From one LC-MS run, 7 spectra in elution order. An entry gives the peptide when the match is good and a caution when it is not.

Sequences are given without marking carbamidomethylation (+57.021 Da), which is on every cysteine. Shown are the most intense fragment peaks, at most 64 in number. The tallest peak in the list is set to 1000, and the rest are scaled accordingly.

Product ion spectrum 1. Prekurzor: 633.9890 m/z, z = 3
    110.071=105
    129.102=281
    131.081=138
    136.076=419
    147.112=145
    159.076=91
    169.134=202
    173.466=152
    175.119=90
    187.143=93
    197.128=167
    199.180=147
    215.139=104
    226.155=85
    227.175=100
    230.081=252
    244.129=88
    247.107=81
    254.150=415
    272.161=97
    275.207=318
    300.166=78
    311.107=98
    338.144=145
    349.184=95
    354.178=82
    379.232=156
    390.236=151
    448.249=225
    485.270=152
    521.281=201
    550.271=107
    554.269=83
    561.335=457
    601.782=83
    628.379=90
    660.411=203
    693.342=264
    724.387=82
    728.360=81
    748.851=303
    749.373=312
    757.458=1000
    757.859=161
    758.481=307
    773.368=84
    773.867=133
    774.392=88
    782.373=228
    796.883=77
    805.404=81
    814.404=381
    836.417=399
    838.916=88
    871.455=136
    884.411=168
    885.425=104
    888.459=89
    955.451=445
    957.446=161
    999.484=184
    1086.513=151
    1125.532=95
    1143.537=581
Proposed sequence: GTILEK[GG]GSYSDLMDKK with an M+1 precursor, confident, 99%
Theoretical neutral mass: 1897.9455 Da; Share of listed intensity explained: 48%; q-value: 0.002
Annotation:
    110.071=105 = ?
    129.102=281 = y1-18
    131.081=138 = a2
    136.076=419 = imm. Y
    147.112=145 = y1
    159.076=91 = b2
    169.134=202 = ?
    173.466=152 = ?
    175.119=90 = ?
    187.143=93 = internal-TI-28
    197.128=167 = internal-TI-18
    199.180=147 = internal-IL-28
    215.139=104 = internal-TI
    226.155=85 = ?
    227.175=100 = internal-IL
    230.081=252 = ?
    244.129=88 = internal-DK
    247.107=81 = ?
    254.150=415 = b3-18
    272.161=97 = b3
    275.207=318 = y2
    300.166=78 = internal-K[GG]G
    311.107=98 = ?
    338.144=145 = ?
    349.184=95 = ?
    354.178=82 = ?
    379.232=156 = ?
    390.236=151 = y3
    448.249=225 = ?
    485.270=152 = internal-LEK[GG]
    521.281=201 = y4
    550.271=107 = ?
    554.269=83 = ?
    561.335=457 = ?
    601.782=83 = ?
    628.379=90 = ?
    660.411=203 = ?
    693.342=264 = y11^2
    724.387=82 = ?
    728.360=81 = ?
    748.851=303 = y12-18^2
    749.373=312 = ?
    757.458=1000 = ?
    757.859=161 = y12^2
    758.481=307 = ?
    773.368=84 = ?
    773.867=133 = ?
    774.392=88 = ?
    782.373=228 = ?
    796.883=77 = ?
    805.404=81 = y13-18^2
    814.404=381 = y13^2
    836.417=399 = y7
    838.916=88 = ?
    871.455=136 = ?
    884.411=168 = ?
    885.425=104 = ?
    888.459=89 = ?
    955.451=445 = ?
    957.446=161 = ?
    999.484=184 = y8
    1086.513=151 = y9
    1125.532=95 = y10-18
    1143.537=581 = y10

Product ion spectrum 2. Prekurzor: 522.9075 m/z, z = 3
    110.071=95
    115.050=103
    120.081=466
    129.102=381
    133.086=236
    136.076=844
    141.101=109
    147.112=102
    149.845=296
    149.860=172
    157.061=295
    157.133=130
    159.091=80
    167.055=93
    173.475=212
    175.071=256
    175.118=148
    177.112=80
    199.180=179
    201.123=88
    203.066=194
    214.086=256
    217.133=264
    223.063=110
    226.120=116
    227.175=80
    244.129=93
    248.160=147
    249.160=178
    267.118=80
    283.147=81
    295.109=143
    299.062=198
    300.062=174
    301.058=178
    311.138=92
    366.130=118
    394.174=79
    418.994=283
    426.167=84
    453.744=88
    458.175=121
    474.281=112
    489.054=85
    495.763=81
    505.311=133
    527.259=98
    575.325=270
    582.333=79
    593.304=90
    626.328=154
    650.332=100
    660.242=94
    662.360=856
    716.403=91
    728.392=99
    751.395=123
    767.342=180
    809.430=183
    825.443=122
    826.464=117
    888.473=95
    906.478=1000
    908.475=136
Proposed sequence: SDYFM[Oxidation]PFSTGK[GG]R with an M+1 precursor, confident, 99%
Theoretical neutral mass: 1564.6980 Da; Share of listed intensity explained: 46%; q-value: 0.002
Annotation:
    110.071=95 = ?
    115.050=103 = ?
    120.081=466 = imm. F
    129.102=381 = ?
    133.086=236 = ?
    136.076=844 = imm. Y
    141.101=109 = ?
    147.112=102 = ?
    149.845=296 = ?
    149.860=172 = ?
    157.061=295 = ?
    157.133=130 = ?
    159.091=80 = ?
    167.055=93 = ?
    173.475=212 = ?
    175.071=256 = a2
    175.118=148 = y1
    177.112=80 = ?
    199.180=179 = ?
    201.123=88 = ?
    203.066=194 = b2
    214.086=256 = ?
    217.133=264 = ?
    223.063=110 = ?
    226.120=116 = ?
    227.175=80 = ?
    244.129=93 = ?
    248.160=147 = ?
    249.160=178 = ?
    267.118=80 = internal-FM[Oxidation]-28
    283.147=81 = internal-YF-28
    295.109=143 = internal-FM[Oxidation]
    299.062=198 = ?
    300.062=174 = ?
    301.058=178 = ?
    311.138=92 = internal-YF
    366.130=118 = b3
    394.174=79 = ?
    418.994=283 = ?
    426.167=84 = internal-DYF
    453.744=88 = y7^2
    458.175=121 = internal-YFM[Oxidation]
    474.281=112 = y3
    489.054=85 = ?
    495.763=81 = ?
    505.311=133 = ?
    527.259=98 = y8^2
    575.325=270 = y4
    582.333=79 = ?
    593.304=90 = ?
    626.328=154 = ?
    650.332=100 = ?
    660.242=94 = b5
    662.360=856 = y5
    716.403=91 = ?
    728.392=99 = ?
    751.395=123 = ?
    767.342=180 = ?
    809.430=183 = y6
    825.443=122 = ?
    826.464=117 = ?
    888.473=95 = y7-18
    906.478=1000 = y7
    908.475=136 = ?

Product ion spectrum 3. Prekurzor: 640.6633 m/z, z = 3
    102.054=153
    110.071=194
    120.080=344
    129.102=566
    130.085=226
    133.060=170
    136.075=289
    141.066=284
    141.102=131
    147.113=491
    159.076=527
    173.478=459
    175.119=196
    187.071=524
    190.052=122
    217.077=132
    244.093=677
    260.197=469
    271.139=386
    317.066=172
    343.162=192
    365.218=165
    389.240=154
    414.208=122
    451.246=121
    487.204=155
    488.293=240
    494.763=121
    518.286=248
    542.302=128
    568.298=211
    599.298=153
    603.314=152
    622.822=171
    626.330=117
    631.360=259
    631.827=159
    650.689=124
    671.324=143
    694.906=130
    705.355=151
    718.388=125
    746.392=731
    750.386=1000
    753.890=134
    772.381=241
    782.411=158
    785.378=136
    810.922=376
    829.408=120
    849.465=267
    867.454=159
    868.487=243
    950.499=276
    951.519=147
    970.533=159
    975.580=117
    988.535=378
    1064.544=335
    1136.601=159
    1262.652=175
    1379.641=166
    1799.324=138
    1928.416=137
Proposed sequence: GEIK[GG]NEFK[GG]DIEEIK, likely, 80%
Annotation:
    102.054=153 = imm. E
    110.071=194 = ?
    120.080=344 = imm. F
    129.102=566 = y1-18
    130.085=226 = y1-17
    133.060=170 = ?
    136.075=289 = ?
    141.066=284 = ?
    141.102=131 = ?
    147.113=491 = y1
    159.076=527 = a2
    173.478=459 = ?
    175.119=196 = ?
    187.071=524 = b2
    190.052=122 = ?
    217.077=132 = ?
    244.093=677 = ?
    260.197=469 = y2
    271.139=386 = ?
    317.066=172 = ?
    343.162=192 = ?
    365.218=165 = ?
    389.240=154 = y3
    414.208=122 = ?
    451.246=121 = ?
    487.204=155 = internal-DIEE
    488.293=240 = ?
    494.763=121 = y7^2
    518.286=248 = y4
    542.302=128 = b4
    568.298=211 = y8^2
    599.298=153 = ?
    603.314=152 = ?
    622.822=171 = ?
    626.330=117 = ?
    631.360=259 = y5
    631.827=159 = ?
    650.689=124 = ?
    671.324=143 = ?
    694.906=130 = ?
    705.355=151 = ?
    718.388=125 = ?
    746.392=731 = y6
    750.386=1000 = ?
    753.890=134 = ?
    772.381=241 = ?
    782.411=158 = ?
    785.378=136 = b6
    810.922=376 = y11^2
    829.408=120 = ?
    849.465=267 = ?
    867.454=159 = y12^2
    868.487=243 = ?
    950.499=276 = ?
    951.519=147 = ?
    970.533=159 = y7-18
    975.580=117 = ?
    988.535=378 = y7
    1064.544=335 = ?
    1136.601=159 = ?
    1262.652=175 = ?
    1379.641=166 = ?
    1799.324=138 = ?
    1928.416=137 = ?

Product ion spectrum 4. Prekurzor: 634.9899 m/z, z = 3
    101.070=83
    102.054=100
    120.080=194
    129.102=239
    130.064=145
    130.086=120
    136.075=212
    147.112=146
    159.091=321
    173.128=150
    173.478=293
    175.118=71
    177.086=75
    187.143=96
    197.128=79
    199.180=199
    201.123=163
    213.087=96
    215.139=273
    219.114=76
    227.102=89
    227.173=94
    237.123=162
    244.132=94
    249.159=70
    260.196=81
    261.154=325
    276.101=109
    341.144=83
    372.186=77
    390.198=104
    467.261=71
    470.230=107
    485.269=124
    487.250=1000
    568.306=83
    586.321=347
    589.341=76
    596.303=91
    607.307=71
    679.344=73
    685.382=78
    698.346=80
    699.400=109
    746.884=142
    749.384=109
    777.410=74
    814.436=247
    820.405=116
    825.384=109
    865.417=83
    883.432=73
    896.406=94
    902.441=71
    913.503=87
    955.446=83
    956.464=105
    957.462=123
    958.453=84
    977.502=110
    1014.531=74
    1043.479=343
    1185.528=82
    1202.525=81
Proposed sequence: ELK[GG]ETEGWDIVPENK with an M+2 precursor, probable, 90%
Theoretical neutral mass: 1899.9214 Da; Share of listed intensity explained: 49%
Annotation:
    101.070=83 = ?
    102.054=100 = a1
    120.080=194 = ?
    129.102=239 = y1-18
    130.064=145 = ?
    130.086=120 = y1-17
    136.075=212 = ?
    147.112=146 = y1
    159.091=321 = imm. W
    173.128=150 = ?
    173.478=293 = ?
    175.118=71 = ?
    177.086=75 = ?
    187.143=96 = ?
    197.128=79 = internal-VP
    199.180=199 = ?
    201.123=163 = ?
    213.087=96 = ?
    215.139=273 = a2
    219.114=76 = ?
    227.102=89 = internal-PE
    227.173=94 = ?
    237.123=162 = ?
    244.132=94 = y4^2
    249.159=70 = ?
    260.196=81 = ?
    261.154=325 = y2
    276.101=109 = ?
    341.144=83 = internal-PEN
    372.186=77 = y3-18
    390.198=104 = y3
    467.261=71 = b3-18
    470.230=107 = y4-17
    485.269=124 = b3
    487.250=1000 = y4
    568.306=83 = y5-18
    586.321=347 = y5
    589.341=76 = ?
    596.303=91 = b4-18
    607.307=71 = ?
    679.344=73 = ?
    685.382=78 = ?
    698.346=80 = b5-17
    699.400=109 = y6
    746.884=142 = ?
    749.384=109 = ?
    777.410=74 = ?
    814.436=247 = y7
    820.405=116 = ?
    825.384=109 = ?
    865.417=83 = ?
    883.432=73 = ?
    896.406=94 = ?
    902.441=71 = ?
    913.503=87 = ?
    955.446=83 = ?
    956.464=105 = ?
    957.462=123 = ?
    958.453=84 = ?
    977.502=110 = ?
    1014.531=74 = ?
    1043.479=343 = ?
    1185.528=82 = ?
    1202.525=81 = b9

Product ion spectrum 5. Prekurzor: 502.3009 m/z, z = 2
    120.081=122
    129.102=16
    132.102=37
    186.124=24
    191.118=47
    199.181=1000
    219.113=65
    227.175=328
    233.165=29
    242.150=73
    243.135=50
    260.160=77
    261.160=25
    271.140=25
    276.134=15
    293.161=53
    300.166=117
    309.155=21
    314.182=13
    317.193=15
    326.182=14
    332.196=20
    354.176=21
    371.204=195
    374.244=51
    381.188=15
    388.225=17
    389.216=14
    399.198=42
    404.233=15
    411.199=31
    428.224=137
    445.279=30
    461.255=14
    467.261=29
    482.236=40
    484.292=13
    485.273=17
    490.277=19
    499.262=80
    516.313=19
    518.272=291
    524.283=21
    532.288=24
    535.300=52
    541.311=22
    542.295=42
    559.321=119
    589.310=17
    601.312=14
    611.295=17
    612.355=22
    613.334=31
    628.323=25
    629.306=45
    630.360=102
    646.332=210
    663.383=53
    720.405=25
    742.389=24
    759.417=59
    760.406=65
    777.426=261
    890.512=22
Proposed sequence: LIFAGK[GG]QL, confident, 99%
Theoretical neutral mass: 1002.5862 Da; Share of listed intensity explained: 77%; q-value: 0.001; Termini: one end was not made by the enzyme
Annotation:
    120.081=122 = imm. F
    129.102=16 = ?
    132.102=37 = y1
    186.124=24 = ?
    191.118=47 = internal-FA-28
    199.181=1000 = a2
    219.113=65 = internal-FA
    227.175=328 = b2
    233.165=29 = internal-IF-28
    242.150=73 = y2-18
    243.135=50 = y2-17
    260.160=77 = y2
    261.160=25 = internal-IF
    271.140=25 = ?
    276.134=15 = internal-FAG
    293.161=53 = ?
    300.166=117 = internal-GK[GG]
    309.155=21 = ?
    314.182=13 = ?
    317.193=15 = ?
    326.182=14 = ?
    332.196=20 = internal-IFA
    354.176=21 = ?
    371.204=195 = internal-K[GG]Q
    374.244=51 = b3
    381.188=15 = ?
    388.225=17 = ?
    389.216=14 = y6^2
    399.198=42 = ?
    404.233=15 = ?
    411.199=31 = ?
    428.224=137 = internal-GK[GG]Q
    445.279=30 = b4
    461.255=14 = ?
    467.261=29 = ?
    482.236=40 = ?
    484.292=13 = b5-18
    485.273=17 = y3-17
    490.277=19 = ?
    499.262=80 = internal-AGK[GG]Q
    516.313=19 = ?
    518.272=291 = internal-FAGK[GG]
    524.283=21 = ?
    532.288=24 = ?
    535.300=52 = ?
    541.311=22 = y4-18
    542.295=42 = y4-17
    559.321=119 = y4
    589.310=17 = ?
    601.312=14 = ?
    611.295=17 = ?
    612.355=22 = ?
    613.334=31 = y5-17
    628.323=25 = ?
    629.306=45 = ?
    630.360=102 = y5
    646.332=210 = ?
    663.383=53 = ?
    720.405=25 = ?
    742.389=24 = ?
    759.417=59 = ?
    760.406=65 = y6-17
    777.426=261 = y6
    890.512=22 = y7

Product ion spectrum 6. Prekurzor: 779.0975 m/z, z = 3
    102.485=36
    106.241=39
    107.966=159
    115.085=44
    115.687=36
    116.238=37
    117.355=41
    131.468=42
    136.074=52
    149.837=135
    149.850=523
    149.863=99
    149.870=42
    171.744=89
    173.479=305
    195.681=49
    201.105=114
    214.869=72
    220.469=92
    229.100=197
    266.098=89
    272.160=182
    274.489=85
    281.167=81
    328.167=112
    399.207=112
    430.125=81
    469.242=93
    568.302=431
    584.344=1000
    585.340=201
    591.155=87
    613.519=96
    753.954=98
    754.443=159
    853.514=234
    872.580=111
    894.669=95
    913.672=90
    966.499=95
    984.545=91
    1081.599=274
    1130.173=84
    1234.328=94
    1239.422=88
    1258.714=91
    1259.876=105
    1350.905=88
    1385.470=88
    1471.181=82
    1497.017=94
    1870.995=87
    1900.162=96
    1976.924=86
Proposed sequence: SAILEATPK[GG]EVPMVAVPPVGSK with an M+1 precursor, probable, 90%
Theoretical neutral mass: 2333.2665 Da; Share of listed intensity explained: 33%; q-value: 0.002; Source protein: Ribosome-binding protein 1 (Rrbp1, Q99PL5); Organism: Mus musculus
Annotation:
    102.485=36 = ?
    106.241=39 = ?
    107.966=159 = ?
    115.085=44 = ?
    115.687=36 = ?
    116.238=37 = ?
    117.355=41 = ?
    131.468=42 = ?
    136.074=52 = ?
    149.837=135 = ?
    149.850=523 = ?
    149.863=99 = ?
    149.870=42 = ?
    171.744=89 = ?
    173.479=305 = ?
    195.681=49 = ?
    201.105=114 = ?
    214.869=72 = ?
    220.469=92 = ?
    229.100=197 = ?
    266.098=89 = ?
    272.160=182 = b3
    274.489=85 = ?
    281.167=81 = ?
    328.167=112 = internal-VPM
    399.207=112 = internal-PMVA
    430.125=81 = ?
    469.242=93 = internal-PK[GG]E
    568.302=431 = ?
    584.344=1000 = y6
    585.340=201 = ?
    591.155=87 = ?
    613.519=96 = ?
    753.954=98 = ?
    754.443=159 = y8
    853.514=234 = y9
    872.580=111 = ?
    894.669=95 = ?
    913.672=90 = ?
    966.499=95 = y18-18^2
    984.545=91 = y10
    1081.599=274 = y11
    1130.173=84 = ?
    1234.328=94 = ?
    1239.422=88 = ?
    1258.714=91 = ?
    1259.876=105 = ?
    1350.905=88 = ?
    1385.470=88 = ?
    1471.181=82 = ?
    1497.017=94 = ?
    1870.995=87 = ?
    1900.162=96 = ?
    1976.924=86 = ?

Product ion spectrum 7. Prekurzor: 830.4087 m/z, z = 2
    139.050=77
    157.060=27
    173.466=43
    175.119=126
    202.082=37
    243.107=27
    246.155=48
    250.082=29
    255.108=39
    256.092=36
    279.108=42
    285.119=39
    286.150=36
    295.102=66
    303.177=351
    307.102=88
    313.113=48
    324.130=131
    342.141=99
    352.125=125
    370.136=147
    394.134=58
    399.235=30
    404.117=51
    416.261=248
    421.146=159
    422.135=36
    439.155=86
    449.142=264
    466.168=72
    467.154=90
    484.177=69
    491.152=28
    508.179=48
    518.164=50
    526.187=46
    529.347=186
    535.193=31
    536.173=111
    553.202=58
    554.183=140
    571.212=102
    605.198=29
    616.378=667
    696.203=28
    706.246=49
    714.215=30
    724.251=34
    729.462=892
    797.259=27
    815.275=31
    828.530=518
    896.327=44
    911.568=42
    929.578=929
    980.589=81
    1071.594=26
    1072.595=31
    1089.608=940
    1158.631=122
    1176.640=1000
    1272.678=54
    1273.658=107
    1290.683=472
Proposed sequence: GGN[Ammonia-loss]ASNSCTVLSLLGAR, likely, 70%
Annotation:
    139.050=77 = ?
    157.060=27 = ?
    173.466=43 = ?
    175.119=126 = y1
    202.082=37 = internal-SN
    243.107=27 = ?
    246.155=48 = y2
    250.082=29 = ?
    255.108=39 = ?
    256.092=36 = internal-N[Ammonia-loss]AS
    279.108=42 = ?
    285.119=39 = ?
    286.150=36 = y3-17
    295.102=66 = ?
    303.177=351 = y3
    307.102=88 = ?
    313.113=48 = internal-GN[Ammonia-loss]AS
    324.130=131 = ?
    342.141=99 = a5
    352.125=125 = b5-18
    370.136=147 = b5
    394.134=58 = ?
    399.235=30 = y4-17
    404.117=51 = ?
    416.261=248 = y4
    421.146=159 = ?
    422.135=36 = ?
    439.155=86 = ?
    449.142=264 = internal-SNSC
    466.168=72 = b6-18
    467.154=90 = b6-17
    484.177=69 = b6
    491.152=28 = ?
    508.179=48 = ?
    518.164=50 = ?
    526.187=46 = ?
    529.347=186 = y5
    535.193=31 = ?
    536.173=111 = ?
    553.202=58 = b7-18
    554.183=140 = b7-17
    571.212=102 = b7
    605.198=29 = ?
    616.378=667 = y6
    696.203=28 = ?
    706.246=49 = ?
    714.215=30 = b8-17
    724.251=34 = ?
    729.462=892 = y7
    797.259=27 = ?
    815.275=31 = ?
    828.530=518 = y8
    896.327=44 = ?
    911.568=42 = y9-18
    929.578=929 = y9
    980.589=81 = ?
    1071.594=26 = y10-18
    1072.595=31 = y10-18 13C
    1089.608=940 = y10
    1158.631=122 = y11-18
    1176.640=1000 = y11
    1272.678=54 = y12-18
    1273.658=107 = y12-17
    1290.683=472 = y12

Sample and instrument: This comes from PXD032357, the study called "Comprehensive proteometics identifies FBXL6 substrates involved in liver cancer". Taxonomy: Mus musculus. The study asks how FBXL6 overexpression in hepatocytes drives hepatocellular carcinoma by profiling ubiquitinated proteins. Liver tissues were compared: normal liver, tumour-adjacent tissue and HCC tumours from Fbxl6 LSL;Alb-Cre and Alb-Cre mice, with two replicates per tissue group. Recorded for this sample: material: liver tissue; health: hepatocellular carcinoma. Digestion of the proteins employed trypsin. Data were collected with HCD fragmentation on Orbitrap Fusion.